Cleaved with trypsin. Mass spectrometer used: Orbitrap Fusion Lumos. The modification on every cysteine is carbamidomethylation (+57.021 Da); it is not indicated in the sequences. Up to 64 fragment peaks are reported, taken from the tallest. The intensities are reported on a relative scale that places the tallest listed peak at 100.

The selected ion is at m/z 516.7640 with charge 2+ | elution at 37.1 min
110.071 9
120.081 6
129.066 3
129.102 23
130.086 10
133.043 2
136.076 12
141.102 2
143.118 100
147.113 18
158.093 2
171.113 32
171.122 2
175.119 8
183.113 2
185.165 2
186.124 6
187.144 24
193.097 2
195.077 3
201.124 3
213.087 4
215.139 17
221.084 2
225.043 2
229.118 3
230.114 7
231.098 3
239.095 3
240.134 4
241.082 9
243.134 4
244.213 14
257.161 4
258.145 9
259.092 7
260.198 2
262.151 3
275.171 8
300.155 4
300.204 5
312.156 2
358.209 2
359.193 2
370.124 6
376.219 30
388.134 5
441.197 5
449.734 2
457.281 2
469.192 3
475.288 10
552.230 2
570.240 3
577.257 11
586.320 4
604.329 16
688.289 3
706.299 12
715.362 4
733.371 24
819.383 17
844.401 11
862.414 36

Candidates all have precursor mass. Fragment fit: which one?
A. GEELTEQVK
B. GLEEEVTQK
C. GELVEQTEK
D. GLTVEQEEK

B

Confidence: 0.99
What each peak is: 129.102 = y1-H2O, 130.086 = y1-NH3, 143.118 = a2, 147.113 = y1, 171.113 = b2, 183.113 = internal VT-H2O, 201.124 = internal VT, 215.139 = internal LE-CO, 229.118 = internal EV, 230.114 = internal TQ, 231.098 = internal EE-CO, 241.082 = internal EE-H2O, 243.134 = internal LE, 257.161 = y2-H2O, 258.145 = y2-NH3, 259.092 = internal EE, 275.171 = y2, 300.155 = b3, 358.209 = y3-H2O, 359.193 = y3-NH3, 370.124 = internal EEE-H2O, 376.219 = y3, 388.134 = internal EEE, 457.281 = y4-H2O, 475.288 = y4, 586.320 = y5-H2O, 604.329 = y5, 715.362 = y6-H2O, 733.371 = y6, 844.401 = y7-H2O, 862.414 = y7